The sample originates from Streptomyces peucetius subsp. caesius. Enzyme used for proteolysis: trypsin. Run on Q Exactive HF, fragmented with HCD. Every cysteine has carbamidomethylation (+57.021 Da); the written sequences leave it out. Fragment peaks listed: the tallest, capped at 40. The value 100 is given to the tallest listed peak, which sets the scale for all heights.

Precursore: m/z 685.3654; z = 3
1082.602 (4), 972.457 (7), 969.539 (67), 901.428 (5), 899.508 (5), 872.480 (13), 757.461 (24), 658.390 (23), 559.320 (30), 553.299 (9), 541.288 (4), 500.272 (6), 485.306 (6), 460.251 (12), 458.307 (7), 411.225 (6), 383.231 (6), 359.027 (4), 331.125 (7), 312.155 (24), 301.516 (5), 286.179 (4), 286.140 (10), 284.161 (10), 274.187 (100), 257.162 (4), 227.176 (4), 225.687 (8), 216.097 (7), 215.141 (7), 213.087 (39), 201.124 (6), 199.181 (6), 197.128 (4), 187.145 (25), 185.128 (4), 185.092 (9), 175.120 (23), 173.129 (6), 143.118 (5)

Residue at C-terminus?
R (arginine).

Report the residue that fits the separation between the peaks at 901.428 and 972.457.
The spacing comes out at 71.029. That corresponds to alanine (A), residue mass 71.037.

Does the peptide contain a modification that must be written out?
No, none to report.

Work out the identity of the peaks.
175.120 -> y1; 274.187 -> y2; 460.251 -> y4; 559.320 -> y5; 658.390 -> y6; 757.461 -> y7; 872.480 -> y8; 969.539 -> y9; 1082.602 -> y10; 215.141 -> b2; 500.272 -> b5; 901.428 -> b9; 972.457 -> b10; 257.162 -> y2-NH3; 197.128 -> b2-H2O; 553.299 -> b6-H2O; 187.145 -> a2; 185.092 -> internal-PD-CO; 185.128 -> internal-LA; 213.087 -> internal-PD; 216.097 -> internal-SQ; 286.140 -> internal-IGD; 312.155 -> internal-PDV; 331.125 -> internal-SQD; 411.225 -> internal-PDVV

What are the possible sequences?
TIGDLASQDALPDVVVADVR
Confidence: 0.99

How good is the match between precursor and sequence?
theoretical_mz=685.3637; error=+2.5 ppm.

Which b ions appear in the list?
b2, b5, b9 and b10.